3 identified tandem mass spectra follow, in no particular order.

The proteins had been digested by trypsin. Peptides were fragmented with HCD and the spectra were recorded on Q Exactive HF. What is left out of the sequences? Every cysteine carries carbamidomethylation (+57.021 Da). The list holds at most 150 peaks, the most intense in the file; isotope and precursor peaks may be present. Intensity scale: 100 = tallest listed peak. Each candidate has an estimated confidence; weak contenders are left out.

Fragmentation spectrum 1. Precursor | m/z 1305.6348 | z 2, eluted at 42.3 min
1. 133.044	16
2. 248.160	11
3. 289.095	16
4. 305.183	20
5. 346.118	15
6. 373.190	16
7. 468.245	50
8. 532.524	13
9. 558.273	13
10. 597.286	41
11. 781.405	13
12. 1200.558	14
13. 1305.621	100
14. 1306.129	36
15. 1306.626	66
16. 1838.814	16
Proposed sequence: VICQGITGSQGSFHTQQAIEYGTK
Probability: 90%
Mods: only the fixed ones
Molecular formula: C112H176N32O38S
Mass error: +0.2 ppm
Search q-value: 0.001
Fragment ions:
  248.160 y2
  305.183 y3
  468.245 y4
  597.286 y5
  781.405 y7
  373.190 b3
  558.273 b5
  289.095 internal CQ
  346.118 internal CQG
  133.044 C(cam) immonium

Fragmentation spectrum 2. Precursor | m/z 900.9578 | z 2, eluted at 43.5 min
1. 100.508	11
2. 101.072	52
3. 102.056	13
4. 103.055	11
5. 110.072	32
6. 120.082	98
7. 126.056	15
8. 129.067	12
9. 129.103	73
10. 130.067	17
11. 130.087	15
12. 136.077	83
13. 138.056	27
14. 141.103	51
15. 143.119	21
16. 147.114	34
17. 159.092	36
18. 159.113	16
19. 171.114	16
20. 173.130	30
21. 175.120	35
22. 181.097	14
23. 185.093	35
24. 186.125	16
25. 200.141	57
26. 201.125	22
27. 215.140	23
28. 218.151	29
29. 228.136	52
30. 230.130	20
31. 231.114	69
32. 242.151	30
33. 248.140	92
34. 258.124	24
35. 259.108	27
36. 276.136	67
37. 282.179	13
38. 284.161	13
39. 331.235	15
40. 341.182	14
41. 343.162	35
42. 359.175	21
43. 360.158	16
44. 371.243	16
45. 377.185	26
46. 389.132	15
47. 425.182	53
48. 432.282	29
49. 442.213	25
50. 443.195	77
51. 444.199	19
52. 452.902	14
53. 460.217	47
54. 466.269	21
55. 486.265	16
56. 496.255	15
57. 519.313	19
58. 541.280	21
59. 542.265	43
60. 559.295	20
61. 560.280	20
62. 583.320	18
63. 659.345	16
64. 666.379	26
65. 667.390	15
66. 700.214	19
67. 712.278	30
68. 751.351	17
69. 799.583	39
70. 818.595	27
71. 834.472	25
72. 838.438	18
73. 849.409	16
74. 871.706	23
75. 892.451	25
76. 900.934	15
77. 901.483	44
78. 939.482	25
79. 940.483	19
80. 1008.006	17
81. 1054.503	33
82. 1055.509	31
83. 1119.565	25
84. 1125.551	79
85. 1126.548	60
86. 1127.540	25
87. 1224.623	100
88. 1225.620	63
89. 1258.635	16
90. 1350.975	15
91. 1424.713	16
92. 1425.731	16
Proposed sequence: QFTTVVADTGDFSTLAK
Probability: 99%
Mods: none
Molecular formula: C80H125N19O28
Mass error: +3.8 ppm
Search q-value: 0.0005
Fragment ions:
  147.114 y1
  218.151 y2
  331.235 y3
  432.282 y4
  519.313 y5
  666.379 y6
  838.438 y8
  939.482 y9
  1054.503 y10
  1125.551 y11
  1224.623 y12
  1424.713 y14
  276.136 b2
  377.185 b3
  129.103 y1-H2O
  130.087 y1-NH3
  200.141 y2-H2O
  201.125 y2-NH3
  258.124 b2-H2O
  259.108 b2-NH3
  359.175 b3-H2O
  360.158 b3-NH3
  460.217 b4-H2O
  559.295 b5-H2O
  560.280 b5-NH3
  659.345 b6-NH3
  101.072 a1
  248.140 a2
  892.451 p-NH3²⁺
  143.119 internal VA-CO
  171.114 internal VA
  215.140 internal TL
  389.132 internal DTGD
  120.082 F immonium
  940.483 y9 iso1
  1055.509 y10 iso1
  1126.548 y11 iso1
  1225.620 y12 iso1

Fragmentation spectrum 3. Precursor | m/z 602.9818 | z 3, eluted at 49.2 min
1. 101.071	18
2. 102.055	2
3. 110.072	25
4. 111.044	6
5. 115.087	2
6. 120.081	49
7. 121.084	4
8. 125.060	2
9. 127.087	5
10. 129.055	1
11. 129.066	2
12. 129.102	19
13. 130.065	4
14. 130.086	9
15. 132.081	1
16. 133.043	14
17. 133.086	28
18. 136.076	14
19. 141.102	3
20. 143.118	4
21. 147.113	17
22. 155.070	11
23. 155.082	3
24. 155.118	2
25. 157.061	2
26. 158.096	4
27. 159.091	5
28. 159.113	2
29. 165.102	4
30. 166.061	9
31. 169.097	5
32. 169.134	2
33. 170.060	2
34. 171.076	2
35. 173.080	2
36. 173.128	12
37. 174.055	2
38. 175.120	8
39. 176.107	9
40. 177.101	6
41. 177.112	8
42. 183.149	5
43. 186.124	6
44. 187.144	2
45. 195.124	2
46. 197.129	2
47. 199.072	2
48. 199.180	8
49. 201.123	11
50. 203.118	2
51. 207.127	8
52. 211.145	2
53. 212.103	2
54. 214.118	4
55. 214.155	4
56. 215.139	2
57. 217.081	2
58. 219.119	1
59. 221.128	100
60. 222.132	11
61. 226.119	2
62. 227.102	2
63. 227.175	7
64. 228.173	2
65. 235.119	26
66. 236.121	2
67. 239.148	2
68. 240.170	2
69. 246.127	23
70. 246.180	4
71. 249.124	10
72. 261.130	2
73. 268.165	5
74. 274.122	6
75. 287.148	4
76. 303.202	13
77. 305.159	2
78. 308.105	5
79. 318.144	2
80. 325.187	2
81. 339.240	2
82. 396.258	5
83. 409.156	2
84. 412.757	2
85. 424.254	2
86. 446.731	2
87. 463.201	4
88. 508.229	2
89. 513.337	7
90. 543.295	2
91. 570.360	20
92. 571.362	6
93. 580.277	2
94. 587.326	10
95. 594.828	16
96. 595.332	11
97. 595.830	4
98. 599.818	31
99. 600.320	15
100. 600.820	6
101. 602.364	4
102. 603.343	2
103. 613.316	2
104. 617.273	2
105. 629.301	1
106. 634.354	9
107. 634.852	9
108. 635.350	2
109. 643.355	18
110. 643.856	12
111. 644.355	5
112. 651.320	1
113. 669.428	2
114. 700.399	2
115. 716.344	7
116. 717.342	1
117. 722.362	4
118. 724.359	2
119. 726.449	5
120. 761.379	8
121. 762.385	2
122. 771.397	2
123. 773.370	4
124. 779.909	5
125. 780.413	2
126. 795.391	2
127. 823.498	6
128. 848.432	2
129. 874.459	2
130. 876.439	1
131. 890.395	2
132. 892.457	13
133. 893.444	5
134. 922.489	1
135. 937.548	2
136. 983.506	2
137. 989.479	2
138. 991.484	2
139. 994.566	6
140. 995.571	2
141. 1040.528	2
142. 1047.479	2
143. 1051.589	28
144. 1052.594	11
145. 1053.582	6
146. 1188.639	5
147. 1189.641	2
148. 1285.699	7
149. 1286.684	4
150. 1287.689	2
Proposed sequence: TFCIPHGGGGPGVGPIGVK
Probability: 99%
Mods: only the fixed ones
Molecular formula: C81H127N23O22S
Mass error: -0.6 ppm
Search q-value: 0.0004
Fragment ions:
  147.113 y1
  246.180 y2
  303.202 y3
  513.337 y5
  570.360 y6
  669.428 y7
  726.449 y8
  823.498 y9
  937.548 y11
  994.566 y12
  1051.589 y13
  1188.639 y14
  594.828 y14²⁺
  1285.699 y15
  643.355 y15²⁺
  779.909 y17²⁺
  249.124 b2
  409.156 b3
  129.102 y1-H2O
  130.086 y1-NH3
  228.173 y2-H2O
  771.397 y17-NH3²⁺
  221.128 a2
  127.087 internal GP-CO
  155.082 internal GP
  183.149 internal IP-CO
  211.145 internal IP
  212.103 internal GGP
  214.118 internal GVG
  235.119 internal PH
  246.127 internal CI-CO
  268.165 internal GPI
  274.122 internal CI
  308.105 internal FC
  325.187 internal GPIG
  463.201 internal PHGGGG
  508.229 internal CIPH
  110.072 H immonium
  120.081 F immonium
  133.043 C(cam) immonium
  121.084 F immonium iso1
  222.132 a2 iso1
  236.121 internal PH iso1
  571.362 y6 iso1
  595.332 y14²⁺ iso1
  595.830 y14²⁺ iso2
  643.856 y15²⁺ iso1
  644.355 y15²⁺ iso2
  780.413 y17²⁺ iso1
  995.571 y12 iso1
  1052.594 y13 iso1
  1189.641 y14 iso1